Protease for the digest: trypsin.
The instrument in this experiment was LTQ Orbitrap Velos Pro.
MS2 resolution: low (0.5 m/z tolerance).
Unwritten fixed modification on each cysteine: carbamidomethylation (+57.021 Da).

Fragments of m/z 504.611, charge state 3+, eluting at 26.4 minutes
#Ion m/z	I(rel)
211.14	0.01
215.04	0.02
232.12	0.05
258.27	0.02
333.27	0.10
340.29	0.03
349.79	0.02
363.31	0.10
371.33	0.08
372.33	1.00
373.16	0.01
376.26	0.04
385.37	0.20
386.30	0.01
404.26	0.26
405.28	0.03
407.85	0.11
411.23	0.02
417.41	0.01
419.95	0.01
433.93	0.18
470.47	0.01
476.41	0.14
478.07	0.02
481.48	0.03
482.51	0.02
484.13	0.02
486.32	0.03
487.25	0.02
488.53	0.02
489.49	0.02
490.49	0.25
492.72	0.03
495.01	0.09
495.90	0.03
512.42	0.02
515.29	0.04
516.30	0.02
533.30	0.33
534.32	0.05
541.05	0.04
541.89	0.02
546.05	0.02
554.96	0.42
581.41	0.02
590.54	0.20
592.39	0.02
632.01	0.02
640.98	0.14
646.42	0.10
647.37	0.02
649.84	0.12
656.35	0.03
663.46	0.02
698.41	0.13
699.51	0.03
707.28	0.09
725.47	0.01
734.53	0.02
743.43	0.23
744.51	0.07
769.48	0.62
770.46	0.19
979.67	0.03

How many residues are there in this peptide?
14 residues long.

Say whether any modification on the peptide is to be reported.
No, none.

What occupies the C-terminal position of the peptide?
Arginine, written R.

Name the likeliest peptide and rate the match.
LRELGEAPLEATGR
Probability: 0.99

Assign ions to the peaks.
232.12 y2, 333.27 y3, 404.26 y4, 533.30 y5, 646.42 y6, 743.43 y7, 372.33 y7(2+), 407.85 y8(2+), 512.42 b4, 698.41 b6, 349.79 b6(2+), 769.48 b7, 385.37 b7(2+), 433.93 b8(2+), 979.67 b9, 490.49 b9(2+), 554.96 b10(2+), 590.54 b11(2+), 640.98 b12(2+), 515.29 y5-H2O, 363.31 y7-H2O(2+), 376.26 b7-H2O(2+), 481.48 b9-H2O(2+), 371.33 a3, 405.28 y4 iso1, 516.30 y5-H2O iso1, 534.32 y5 iso1, 647.37 y6 iso1, 699.51 b6 iso1, 744.51 y7 iso1, 770.46 b7 iso1

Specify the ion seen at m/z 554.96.
The ion b10(2+) accounts for m/z 554.96: the first 10 residues (LRELGEAPLE), charge 2+.

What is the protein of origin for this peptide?
ESX-5 secretion system protein EccD5 (eccD5, P9WNP9), residues 58 to 71.

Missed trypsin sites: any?
1 missed: after R2.